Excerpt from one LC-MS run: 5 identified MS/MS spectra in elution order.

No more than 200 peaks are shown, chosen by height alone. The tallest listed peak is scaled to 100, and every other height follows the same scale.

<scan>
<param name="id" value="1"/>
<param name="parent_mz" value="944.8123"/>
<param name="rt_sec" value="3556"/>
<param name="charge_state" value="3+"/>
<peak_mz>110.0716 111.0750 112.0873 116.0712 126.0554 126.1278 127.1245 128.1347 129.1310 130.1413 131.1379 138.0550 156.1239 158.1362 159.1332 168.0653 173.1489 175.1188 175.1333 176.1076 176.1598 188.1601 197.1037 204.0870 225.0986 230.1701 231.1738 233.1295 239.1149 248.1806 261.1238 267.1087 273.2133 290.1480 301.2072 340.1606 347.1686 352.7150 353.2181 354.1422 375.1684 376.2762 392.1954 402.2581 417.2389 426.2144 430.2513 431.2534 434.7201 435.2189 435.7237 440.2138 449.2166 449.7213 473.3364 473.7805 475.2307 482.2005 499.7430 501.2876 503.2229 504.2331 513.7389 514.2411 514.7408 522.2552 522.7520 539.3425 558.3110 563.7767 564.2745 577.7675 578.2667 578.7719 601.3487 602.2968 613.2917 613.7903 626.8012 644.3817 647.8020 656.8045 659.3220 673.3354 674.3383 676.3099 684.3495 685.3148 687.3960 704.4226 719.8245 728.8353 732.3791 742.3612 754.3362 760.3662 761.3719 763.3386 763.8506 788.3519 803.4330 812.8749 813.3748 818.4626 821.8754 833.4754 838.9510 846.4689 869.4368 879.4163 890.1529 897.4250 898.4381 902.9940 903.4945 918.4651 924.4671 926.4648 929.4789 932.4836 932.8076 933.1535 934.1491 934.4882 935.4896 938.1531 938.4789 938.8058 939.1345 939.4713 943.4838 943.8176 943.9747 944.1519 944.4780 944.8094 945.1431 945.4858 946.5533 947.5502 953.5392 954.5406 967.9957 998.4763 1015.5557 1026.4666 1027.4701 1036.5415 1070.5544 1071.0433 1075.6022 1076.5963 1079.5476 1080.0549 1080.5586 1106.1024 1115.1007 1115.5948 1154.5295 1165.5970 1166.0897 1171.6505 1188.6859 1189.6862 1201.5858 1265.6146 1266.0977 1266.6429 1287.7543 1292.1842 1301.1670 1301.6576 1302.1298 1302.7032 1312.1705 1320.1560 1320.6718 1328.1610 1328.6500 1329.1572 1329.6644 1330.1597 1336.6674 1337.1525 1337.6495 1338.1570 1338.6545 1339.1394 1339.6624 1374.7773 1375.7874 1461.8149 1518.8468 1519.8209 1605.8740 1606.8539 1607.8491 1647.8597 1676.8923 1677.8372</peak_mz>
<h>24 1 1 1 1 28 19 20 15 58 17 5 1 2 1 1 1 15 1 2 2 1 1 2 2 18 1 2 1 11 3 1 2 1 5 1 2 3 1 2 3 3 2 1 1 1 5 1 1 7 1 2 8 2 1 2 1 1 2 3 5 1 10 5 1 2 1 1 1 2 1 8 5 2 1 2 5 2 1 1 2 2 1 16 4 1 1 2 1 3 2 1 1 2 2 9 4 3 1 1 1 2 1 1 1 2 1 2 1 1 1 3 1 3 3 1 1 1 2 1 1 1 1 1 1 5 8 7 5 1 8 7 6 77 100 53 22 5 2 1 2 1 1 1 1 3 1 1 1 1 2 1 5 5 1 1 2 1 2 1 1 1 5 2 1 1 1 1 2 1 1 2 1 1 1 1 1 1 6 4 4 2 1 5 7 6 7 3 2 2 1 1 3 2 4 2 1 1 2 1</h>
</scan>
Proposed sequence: (tmt)-AEAGDSHEQASGSSVLELEK(tmt)GDR isolated at M+2
Est. probability: 99%
Next best: none found
Mods: a TMT 6/10/11-plex tag on the N-terminus and a TMT 6/10/11-plex tag on K20
Calculated monoisotopic mass: 2829.4146 Da
Order not fixed by the main ion series: none
Interpreted peaks: [(110.0716, "Imm-H"), (111.0750, "Imm-H+i"), (112.0873, "Imm-R-NH3"), (126.1278, "reporter ion"), (127.1245, "reporter ion"), (128.1347, "reporter ion"), (129.1310, "reporter ion"), (130.1413, "reporter ion"), (131.1379, "reporter ion"), (175.1188, "y1"), (197.1037, "internal SH-CO"), (225.0986, "internal SH"), (230.1701, "tag ion"), (231.1738, "tag ion+i"), (239.1149, "internal HE-CO"), (267.1087, "internal HE"), (273.2133, "a1"), (290.1480, "y2"), (301.2072, "b1"), (347.1686, "y3"), (352.7150, "y4²⁺"), (353.2181, "y4²⁺+i"), (354.1422, "internal SHE"), (402.2581, "a2"), (417.2389, "y5²⁺"), (430.2513, "b2"), (431.2534, "b2+i"), (440.2138, "b7-H2O²⁺"), (449.2166, "b7²⁺"), (449.7213, "b7²⁺+i"), (473.7805, "y6²⁺"), (482.2005, "internal SHEQ"), (501.2876, "b3"), (513.7389, "b8²⁺"), (514.2411, "b8²⁺+i"), (514.7408, "b8²⁺+2i"), (558.3110, "b4"), (577.7675, "b9²⁺"), (578.2667, "b9²⁺+i"), (578.7719, "b9²⁺+2i"), (613.2917, "b10²⁺"), (613.7903, "b10²⁺+i"), (644.3817, "y9²⁺"), (647.8020, "b11-H2O²⁺"), (656.8045, "b11²⁺"), (673.3354, "b5"), (674.3383, "b5+i"), (676.3099, "b12-H2O²⁺"), (685.3148, "b12²⁺"), (687.3960, "y4-NH3"), (704.4226, "y4"), (719.8245, "b13-H2O²⁺"), (728.8353, "b13²⁺"), (742.3612, "b6-H2O"), (760.3662, "b6"), (761.3719, "b6+i"), (763.3386, "b14-H2O²⁺"), (803.4330, "y13²⁺"), (812.8749, "b15-H2O²⁺"), (813.3748, "b15-H2O²⁺+i"), (821.8754, "b15²⁺"), (833.4754, "y5"), (838.9510, "y14²⁺"), (869.4368, "a7"), (879.4163, "b7-H2O"), (897.4250, "b7"), (902.9940, "y15²⁺"), (903.4945, "y15²⁺+i"), (938.1531, "precursor-H2O³⁺"), (944.1519, "precursor³⁺"), (944.4780, "precursor³⁺+i"), (944.8094, "precursor³⁺+2i"), (945.1431, "precursor³⁺+3i"), (946.5533, "y6"), (947.5502, "y6+i"), (998.4763, "a8"), (1026.4666, "b8"), (1027.4701, "b8+i"), (1070.5544, "y18-H2O²⁺"), (1075.6022, "y7"), (1076.5963, "y7+i"), (1079.5476, "y18²⁺"), (1080.0549, "y18²⁺+i"), (1080.5586, "y18²⁺+2i"), (1154.5295, "b9"), (1165.5970, "y20²⁺"), (1166.0897, "y20²⁺+i"), (1171.6505, "y8-NH3"), (1188.6859, "y8"), (1189.6862, "y8+i"), (1265.6146, "y22²⁺"), (1287.7543, "y9"), (1320.1560, "b22-NH3²⁺"), (1328.6500, "b22²⁺"), (1329.1572, "b22²⁺+i"), (1329.6644, "b22²⁺+2i"), (1330.1597, "b22²⁺+3i"), (1374.7773, "y10"), (1375.7874, "y10+i"), (1461.8149, "y11"), (1518.8468, "y12"), (1605.8740, "y13"), (1676.8923, "y14")]

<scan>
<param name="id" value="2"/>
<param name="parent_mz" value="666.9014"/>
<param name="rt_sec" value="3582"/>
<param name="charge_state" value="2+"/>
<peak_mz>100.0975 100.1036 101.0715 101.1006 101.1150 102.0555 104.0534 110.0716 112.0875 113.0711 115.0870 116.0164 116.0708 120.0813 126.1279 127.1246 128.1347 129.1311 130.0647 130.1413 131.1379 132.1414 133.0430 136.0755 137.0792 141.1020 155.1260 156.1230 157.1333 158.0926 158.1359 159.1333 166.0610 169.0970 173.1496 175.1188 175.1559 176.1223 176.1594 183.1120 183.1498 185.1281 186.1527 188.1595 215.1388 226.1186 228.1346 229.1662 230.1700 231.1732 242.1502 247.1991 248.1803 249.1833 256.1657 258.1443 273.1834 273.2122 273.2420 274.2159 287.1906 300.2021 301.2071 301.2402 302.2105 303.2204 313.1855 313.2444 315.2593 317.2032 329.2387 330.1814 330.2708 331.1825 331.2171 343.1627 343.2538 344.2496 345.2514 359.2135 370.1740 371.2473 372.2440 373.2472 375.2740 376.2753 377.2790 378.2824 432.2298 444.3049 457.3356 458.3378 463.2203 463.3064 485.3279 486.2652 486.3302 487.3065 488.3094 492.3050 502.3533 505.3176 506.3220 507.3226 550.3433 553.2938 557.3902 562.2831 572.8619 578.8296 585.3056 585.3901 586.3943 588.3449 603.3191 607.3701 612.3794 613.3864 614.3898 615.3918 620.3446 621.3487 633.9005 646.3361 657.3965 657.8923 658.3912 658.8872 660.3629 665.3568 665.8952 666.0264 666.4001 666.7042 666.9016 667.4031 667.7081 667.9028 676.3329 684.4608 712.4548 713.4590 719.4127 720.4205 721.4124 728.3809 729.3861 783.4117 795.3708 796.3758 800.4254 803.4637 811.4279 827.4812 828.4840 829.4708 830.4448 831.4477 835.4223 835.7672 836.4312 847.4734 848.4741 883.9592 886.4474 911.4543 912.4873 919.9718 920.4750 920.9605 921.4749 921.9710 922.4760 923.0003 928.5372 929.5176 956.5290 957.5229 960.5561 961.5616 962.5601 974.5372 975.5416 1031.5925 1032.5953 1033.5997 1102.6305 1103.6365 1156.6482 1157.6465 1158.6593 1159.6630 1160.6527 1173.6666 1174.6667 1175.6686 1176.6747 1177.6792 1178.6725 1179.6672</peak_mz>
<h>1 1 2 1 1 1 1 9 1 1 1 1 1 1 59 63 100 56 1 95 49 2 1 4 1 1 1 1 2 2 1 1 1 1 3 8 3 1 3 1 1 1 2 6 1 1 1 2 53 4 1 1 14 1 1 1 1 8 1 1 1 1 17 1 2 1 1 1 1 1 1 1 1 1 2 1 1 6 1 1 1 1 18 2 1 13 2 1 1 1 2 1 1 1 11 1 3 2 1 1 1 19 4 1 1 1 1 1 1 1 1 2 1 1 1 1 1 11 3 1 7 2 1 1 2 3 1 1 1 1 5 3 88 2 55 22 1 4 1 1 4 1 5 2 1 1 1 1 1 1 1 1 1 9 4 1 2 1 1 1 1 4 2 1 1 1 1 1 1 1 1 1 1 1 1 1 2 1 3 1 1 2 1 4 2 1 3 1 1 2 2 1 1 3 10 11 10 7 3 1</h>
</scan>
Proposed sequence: (tmt)-AALQVDEK(tmt) isolated at M+1
Est. probability: 99%
Next best: none found
Mods: a TMT 6/10/11-plex tag on the N-terminus and a TMT 6/10/11-plex tag on K8
Calculated monoisotopic mass: 1330.7862 Da
Organism: Bos taurus
Order not fixed by the main ion series: none
Interpreted peaks: [(101.0715, "Imm-Q"), (102.0555, "Imm-E"), (126.1279, "reporter ion"), (127.1246, "reporter ion"), (128.1347, "reporter ion"), (129.1311, "reporter ion"), (130.1413, "reporter ion"), (131.1379, "reporter ion"), (132.1414, "reporter ion+i"), (157.1333, "internal AL-CO"), (185.1281, "internal AL"), (228.1346, "internal QV"), (230.1700, "tag ion"), (231.1732, "tag ion+i"), (242.1502, "internal LQ"), (273.2122, "a1"), (274.2159, "a1+i"), (301.2071, "b1"), (302.2105, "b1+i"), (313.1855, "internal ALQ"), (343.1627, "internal QVD"), (344.2496, "a2"), (345.2514, "a2+i"), (372.2440, "b2"), (373.2472, "b2+i"), (376.2753, "y1"), (377.2790, "y1+i"), (378.2824, "y1+2i"), (457.3356, "a3"), (458.3378, "a3+i"), (485.3279, "b3"), (486.3302, "b3+i"), (487.3065, "y2-H2O"), (488.3094, "y2-H2O+i"), (505.3176, "y2"), (506.3220, "y2+i"), (507.3226, "y2+2i"), (585.3901, "a4"), (586.3943, "a4+i"), (603.3191, "y3-NH3"), (613.3864, "b4"), (614.3898, "b4+i"), (615.3918, "b4+2i"), (620.3446, "y3"), (621.3487, "y3+i"), (657.3965, "precursor-H2O²⁺"), (657.8923, "precursor-NH3²⁺"), (658.3912, "precursor-NH3²⁺+i"), (658.8872, "precursor-NH3²⁺+2i"), (666.4001, "precursor²⁺"), (666.9016, "precursor²⁺+i"), (667.4031, "precursor²⁺+2i"), (667.9028, "precursor²⁺+3i"), (684.4608, "a5"), (712.4548, "b5"), (713.4590, "b5+i"), (719.4127, "y4"), (720.4205, "y4+i"), (827.4812, "b6"), (828.4840, "b6+i"), (830.4448, "y5-NH3"), (831.4477, "y5-NH3+i"), (847.4734, "y5"), (848.4741, "y5+i"), (956.5290, "b7"), (960.5561, "y6"), (961.5616, "y6+i"), (962.5601, "y6+2i"), (1031.5925, "y7"), (1032.5953, "y7+i"), (1033.5997, "y7+2i")]

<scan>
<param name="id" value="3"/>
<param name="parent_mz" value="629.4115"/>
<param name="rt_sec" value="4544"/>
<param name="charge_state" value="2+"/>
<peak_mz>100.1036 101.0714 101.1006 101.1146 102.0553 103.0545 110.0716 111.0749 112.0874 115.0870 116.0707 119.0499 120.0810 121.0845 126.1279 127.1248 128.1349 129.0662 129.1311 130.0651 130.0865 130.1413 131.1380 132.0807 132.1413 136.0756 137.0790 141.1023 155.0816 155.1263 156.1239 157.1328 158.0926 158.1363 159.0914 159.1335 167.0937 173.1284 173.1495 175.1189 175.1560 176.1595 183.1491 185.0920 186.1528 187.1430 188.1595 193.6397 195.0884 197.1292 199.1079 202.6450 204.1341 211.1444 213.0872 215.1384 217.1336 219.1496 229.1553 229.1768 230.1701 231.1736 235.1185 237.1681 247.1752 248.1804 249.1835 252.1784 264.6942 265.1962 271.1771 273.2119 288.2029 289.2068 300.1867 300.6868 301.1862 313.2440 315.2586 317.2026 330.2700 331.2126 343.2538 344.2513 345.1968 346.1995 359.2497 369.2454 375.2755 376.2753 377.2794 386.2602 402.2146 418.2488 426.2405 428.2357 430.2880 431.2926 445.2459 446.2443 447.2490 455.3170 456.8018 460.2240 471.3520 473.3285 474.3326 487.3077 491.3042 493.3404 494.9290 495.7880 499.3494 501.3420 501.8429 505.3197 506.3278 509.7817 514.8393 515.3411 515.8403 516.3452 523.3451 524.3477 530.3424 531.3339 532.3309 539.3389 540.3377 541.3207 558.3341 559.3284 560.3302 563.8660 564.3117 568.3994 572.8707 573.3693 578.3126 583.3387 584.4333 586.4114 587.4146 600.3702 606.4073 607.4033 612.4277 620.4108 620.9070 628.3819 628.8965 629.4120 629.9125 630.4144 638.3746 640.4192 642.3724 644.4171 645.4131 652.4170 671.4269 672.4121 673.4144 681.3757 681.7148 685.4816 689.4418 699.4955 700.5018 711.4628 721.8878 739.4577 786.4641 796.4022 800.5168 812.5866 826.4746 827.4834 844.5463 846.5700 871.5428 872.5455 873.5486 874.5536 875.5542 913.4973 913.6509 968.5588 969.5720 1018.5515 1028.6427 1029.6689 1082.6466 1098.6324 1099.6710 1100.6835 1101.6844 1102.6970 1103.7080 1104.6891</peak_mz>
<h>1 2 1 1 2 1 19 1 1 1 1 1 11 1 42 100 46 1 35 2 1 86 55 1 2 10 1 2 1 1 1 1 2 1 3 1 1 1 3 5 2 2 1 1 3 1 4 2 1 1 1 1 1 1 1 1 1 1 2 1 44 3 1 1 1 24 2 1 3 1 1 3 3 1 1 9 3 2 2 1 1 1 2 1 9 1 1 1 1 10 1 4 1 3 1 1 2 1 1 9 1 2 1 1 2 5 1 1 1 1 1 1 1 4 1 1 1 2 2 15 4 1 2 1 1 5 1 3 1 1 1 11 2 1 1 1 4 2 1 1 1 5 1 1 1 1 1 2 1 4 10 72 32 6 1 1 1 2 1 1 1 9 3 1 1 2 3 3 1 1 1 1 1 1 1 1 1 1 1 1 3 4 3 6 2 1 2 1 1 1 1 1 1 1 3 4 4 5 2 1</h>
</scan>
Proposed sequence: (tmt)-DTIIK(tmt)PL
Est. probability: 90%
Next best: none found
Mods: a TMT 6/10/11-plex tag on the N-terminus and a TMT 6/10/11-plex tag on K5
Calculated monoisotopic mass: 1256.8110 Da
Organism: Bos taurus
Order not fixed by the main ion series: none
Interpreted peaks: [(126.1279, "reporter ion"), (127.1248, "reporter ion"), (128.1349, "reporter ion"), (129.1311, "reporter ion"), (130.1413, "reporter ion"), (131.1380, "reporter ion"), (132.1413, "reporter ion+i"), (211.1444, "y2-H2O"), (229.1553, "y2"), (230.1701, "tag ion"), (231.1736, "tag ion+i"), (317.2026, "a1"), (345.1968, "b1"), (346.1995, "b1+i"), (418.2488, "a2"), (428.2357, "b2-H2O"), (446.2443, "b2"), (447.2490, "b2+i"), (515.3411, "b5²⁺"), (515.8403, "b5²⁺+i"), (516.3452, "b5²⁺+2i"), (531.3339, "a3"), (541.3207, "b3-H2O"), (559.3284, "b3"), (560.3302, "b3+i"), (563.8660, "b6²⁺"), (568.3994, "y3-H2O"), (584.4333, "internal IIK(tmt)"), (586.4114, "y3"), (587.4146, "y3+i"), (620.4108, "precursor-H2O²⁺"), (620.9070, "precursor-H2O²⁺+i"), (629.4120, "precursor²⁺"), (629.9125, "precursor²⁺+i"), (630.4144, "precursor²⁺+2i"), (644.4171, "a4"), (672.4121, "b4"), (673.4144, "b4+i"), (685.4816, "internal TIIK(tmt)"), (699.4955, "y4"), (700.5018, "y4+i"), (812.5866, "y5"), (1029.6689, "b5")]

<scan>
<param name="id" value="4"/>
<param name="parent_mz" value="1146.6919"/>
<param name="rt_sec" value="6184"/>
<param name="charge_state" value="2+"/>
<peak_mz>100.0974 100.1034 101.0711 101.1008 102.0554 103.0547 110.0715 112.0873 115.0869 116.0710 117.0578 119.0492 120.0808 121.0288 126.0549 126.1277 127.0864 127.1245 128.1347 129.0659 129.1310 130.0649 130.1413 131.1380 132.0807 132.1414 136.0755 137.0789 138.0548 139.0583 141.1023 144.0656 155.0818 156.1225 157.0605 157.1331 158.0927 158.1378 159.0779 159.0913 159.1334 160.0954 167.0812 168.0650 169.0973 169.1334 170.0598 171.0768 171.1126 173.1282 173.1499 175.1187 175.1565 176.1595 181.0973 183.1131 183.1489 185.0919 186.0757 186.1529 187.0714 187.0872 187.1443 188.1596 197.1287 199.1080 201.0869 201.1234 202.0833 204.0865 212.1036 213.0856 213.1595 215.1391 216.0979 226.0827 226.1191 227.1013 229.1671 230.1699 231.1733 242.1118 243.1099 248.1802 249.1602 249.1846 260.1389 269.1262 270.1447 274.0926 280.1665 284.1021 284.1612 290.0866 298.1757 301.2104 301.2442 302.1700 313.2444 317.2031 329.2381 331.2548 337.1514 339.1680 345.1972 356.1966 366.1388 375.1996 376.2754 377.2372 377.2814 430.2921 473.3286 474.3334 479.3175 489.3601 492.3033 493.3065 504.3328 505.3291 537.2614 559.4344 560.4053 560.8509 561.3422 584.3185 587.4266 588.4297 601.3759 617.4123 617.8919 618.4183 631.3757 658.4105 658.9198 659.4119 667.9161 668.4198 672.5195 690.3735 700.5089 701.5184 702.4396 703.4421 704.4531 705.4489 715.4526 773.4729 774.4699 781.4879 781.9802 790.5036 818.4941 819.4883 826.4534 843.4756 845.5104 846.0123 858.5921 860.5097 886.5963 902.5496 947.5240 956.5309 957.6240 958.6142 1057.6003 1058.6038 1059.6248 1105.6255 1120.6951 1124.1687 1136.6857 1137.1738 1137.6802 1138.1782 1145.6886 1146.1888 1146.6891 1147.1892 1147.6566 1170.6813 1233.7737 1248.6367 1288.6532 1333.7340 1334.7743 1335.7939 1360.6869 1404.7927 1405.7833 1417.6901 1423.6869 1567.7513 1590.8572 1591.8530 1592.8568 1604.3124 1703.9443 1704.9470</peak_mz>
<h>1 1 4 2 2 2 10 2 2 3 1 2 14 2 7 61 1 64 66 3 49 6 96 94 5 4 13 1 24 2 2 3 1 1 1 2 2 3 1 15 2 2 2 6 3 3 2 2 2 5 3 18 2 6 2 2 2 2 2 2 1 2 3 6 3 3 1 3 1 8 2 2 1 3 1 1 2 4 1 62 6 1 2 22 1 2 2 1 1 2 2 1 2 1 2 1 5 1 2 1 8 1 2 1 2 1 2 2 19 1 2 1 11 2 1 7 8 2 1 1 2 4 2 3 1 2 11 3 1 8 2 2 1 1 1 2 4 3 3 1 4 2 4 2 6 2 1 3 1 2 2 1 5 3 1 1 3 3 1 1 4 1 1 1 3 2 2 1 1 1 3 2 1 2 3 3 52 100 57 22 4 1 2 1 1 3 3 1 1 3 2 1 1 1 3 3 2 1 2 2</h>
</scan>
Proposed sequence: (tmt)-K(tmt)LWAYLTINQLLAER isolated at M+2
Est. probability: 99%
Next best: none found
Mods: a TMT 6/10/11-plex tag on the N-terminus and a TMT 6/10/11-plex tag on K1
Calculated monoisotopic mass: 2289.3615 Da
Organism: Bos taurus
Order not fixed by the main ion series: A13-E14
Interpreted peaks: [(101.0711, "Imm-Q"), (102.0554, "Imm-E"), (112.0873, "Imm-R-NH3"), (126.1277, "reporter ion"), (127.1245, "reporter ion"), (128.1347, "reporter ion"), (129.1310, "reporter ion"), (130.1413, "reporter ion"), (131.1380, "reporter ion"), (132.1414, "reporter ion+i"), (136.0755, "Imm-Y"), (137.0789, "Imm-Y+i"), (158.0927, "y1-NH3"), (159.0913, "Imm-W"), (160.0954, "Imm-W+i"), (175.1187, "y1"), (230.1699, "tag ion"), (231.1733, "tag ion+i"), (375.1996, "y3"), (559.4344, "a1"), (587.4266, "b1"), (588.4297, "b1+i"), (601.3759, "y5"), (659.4119, "b7-NH3²⁺"), (667.9161, "b7²⁺"), (668.4198, "b7²⁺+i"), (672.5195, "a2"), (700.5089, "b2"), (701.5184, "b2+i"), (715.4526, "b8-H2O²⁺"), (781.4879, "b9²⁺"), (826.4534, "y7-NH3"), (843.4756, "y7"), (845.5104, "b10²⁺"), (846.0123, "b10²⁺+i"), (858.5921, "a3"), (886.5963, "b3"), (957.6240, "b4"), (1057.6003, "y9"), (1058.6038, "y9+i"), (1120.6951, "b5"), (1136.6857, "precursor-H2O²⁺"), (1145.6886, "precursor²⁺"), (1146.1888, "precursor²⁺+i"), (1146.6891, "precursor²⁺+2i"), (1147.1892, "precursor²⁺+3i"), (1170.6813, "y10"), (1233.7737, "b6"), (1333.7340, "y11"), (1404.7927, "y12"), (1590.8572, "y13"), (1591.8530, "y13+i"), (1592.8568, "y13+2i"), (1703.9443, "y14"), (1704.9470, "y14+i")]

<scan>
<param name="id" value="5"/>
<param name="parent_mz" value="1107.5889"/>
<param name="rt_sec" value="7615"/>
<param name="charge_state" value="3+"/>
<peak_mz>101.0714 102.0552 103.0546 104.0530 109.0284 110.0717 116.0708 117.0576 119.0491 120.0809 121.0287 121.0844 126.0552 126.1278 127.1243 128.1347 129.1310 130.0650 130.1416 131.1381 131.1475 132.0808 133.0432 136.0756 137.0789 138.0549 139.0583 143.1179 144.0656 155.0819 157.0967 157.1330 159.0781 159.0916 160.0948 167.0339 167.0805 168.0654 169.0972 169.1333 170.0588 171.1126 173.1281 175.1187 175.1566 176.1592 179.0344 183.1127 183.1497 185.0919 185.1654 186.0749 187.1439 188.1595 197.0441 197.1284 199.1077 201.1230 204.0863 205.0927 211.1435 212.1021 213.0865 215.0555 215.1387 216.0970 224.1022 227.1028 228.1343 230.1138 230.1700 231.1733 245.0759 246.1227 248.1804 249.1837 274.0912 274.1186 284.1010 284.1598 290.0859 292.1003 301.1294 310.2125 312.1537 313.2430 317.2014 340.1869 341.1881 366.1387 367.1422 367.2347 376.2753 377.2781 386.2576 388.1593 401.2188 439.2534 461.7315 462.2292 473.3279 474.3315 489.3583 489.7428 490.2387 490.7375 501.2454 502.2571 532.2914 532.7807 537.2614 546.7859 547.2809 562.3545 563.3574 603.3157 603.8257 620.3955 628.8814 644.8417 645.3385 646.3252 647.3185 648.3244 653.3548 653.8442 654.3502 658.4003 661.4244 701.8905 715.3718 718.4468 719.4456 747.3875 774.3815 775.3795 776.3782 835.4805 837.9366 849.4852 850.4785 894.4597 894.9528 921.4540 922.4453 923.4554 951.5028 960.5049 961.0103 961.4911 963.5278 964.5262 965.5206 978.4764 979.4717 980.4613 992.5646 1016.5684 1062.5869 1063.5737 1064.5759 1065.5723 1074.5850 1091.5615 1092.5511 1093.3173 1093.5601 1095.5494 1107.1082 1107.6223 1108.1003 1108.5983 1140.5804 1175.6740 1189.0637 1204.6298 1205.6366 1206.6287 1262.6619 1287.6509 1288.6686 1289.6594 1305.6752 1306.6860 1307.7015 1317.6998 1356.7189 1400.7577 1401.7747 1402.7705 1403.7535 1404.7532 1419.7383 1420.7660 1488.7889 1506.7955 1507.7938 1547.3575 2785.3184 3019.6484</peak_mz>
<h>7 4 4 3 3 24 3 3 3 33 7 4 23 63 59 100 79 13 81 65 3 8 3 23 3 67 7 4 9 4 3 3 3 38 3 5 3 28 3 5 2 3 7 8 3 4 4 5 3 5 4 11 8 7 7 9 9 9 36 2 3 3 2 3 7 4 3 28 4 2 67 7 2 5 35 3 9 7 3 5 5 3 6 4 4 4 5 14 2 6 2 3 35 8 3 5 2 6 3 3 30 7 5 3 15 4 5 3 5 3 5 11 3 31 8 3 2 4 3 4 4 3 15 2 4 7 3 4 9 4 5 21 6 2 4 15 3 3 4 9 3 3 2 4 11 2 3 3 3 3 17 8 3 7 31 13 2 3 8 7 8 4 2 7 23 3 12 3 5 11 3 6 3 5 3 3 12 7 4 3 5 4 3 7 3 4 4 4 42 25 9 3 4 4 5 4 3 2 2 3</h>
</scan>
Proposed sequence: (tmt)-SSQN(deam)QFGILTLSWNIPELVNMGVWK(tmt)
Est. probability: 90%
Next best: none found
Mods: a TMT 6/10/11-plex tag on the N-terminus, deamidation on N4 and a TMT 6/10/11-plex tag on K25
Calculated monoisotopic mass: 3319.7681 Da
Organism: Bos taurus
Order not fixed by the main ion series: S2-Q3, W13-I15, P16-E17
Interpreted peaks: [(101.0714, "Imm-Q"), (102.0552, "Imm-E"), (104.0530, "Imm-M"), (120.0809, "Imm-F"), (121.0844, "Imm-F+i"), (126.1278, "reporter ion"), (127.1243, "reporter ion"), (128.1347, "reporter ion"), (129.1310, "reporter ion"), (130.1416, "reporter ion"), (131.1381, "reporter ion"), (131.1475, "reporter ion"), (159.0916, "Imm-W"), (160.0948, "Imm-W+i"), (230.1700, "tag ion"), (231.1733, "tag ion+i"), (317.2014, "b1"), (340.1869, "internal IPE"), (341.1881, "internal IPE+i"), (376.2753, "y1"), (377.2781, "y1+i"), (388.1593, "internal SWN"), (439.2534, "internal PELV"), (501.2454, "internal LSWN"), (532.2914, "b3"), (562.3545, "y2"), (563.3574, "y2+i"), (647.3185, "b4"), (648.3244, "b4+i"), (661.4244, "y3"), (718.4468, "y4"), (719.4456, "y4+i"), (747.3875, "a5"), (775.3795, "b5"), (776.3782, "b5+i"), (849.4852, "y5"), (922.4453, "b6"), (923.4554, "b6+i"), (951.5028, "y14²⁺"), (963.5278, "y6"), (964.5262, "y6+i"), (979.4717, "b7"), (1062.5869, "y7"), (1092.5511, "b8"), (1093.5601, "b8+i"), (1175.6740, "y8"), (1205.6366, "b9"), (1288.6686, "b10-H2O"), (1306.6860, "b10"), (1401.7747, "y10"), (1402.7705, "y10+i"), (1488.7889, "b12-H2O"), (1506.7955, "b12"), (1507.7938, "b12+i")]

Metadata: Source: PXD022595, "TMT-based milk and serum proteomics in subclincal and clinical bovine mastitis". Sample species: Bos taurus. Experimental condition: material: serum. For digestion, trypsin was used. Instrument of acquisition: Q Exactive.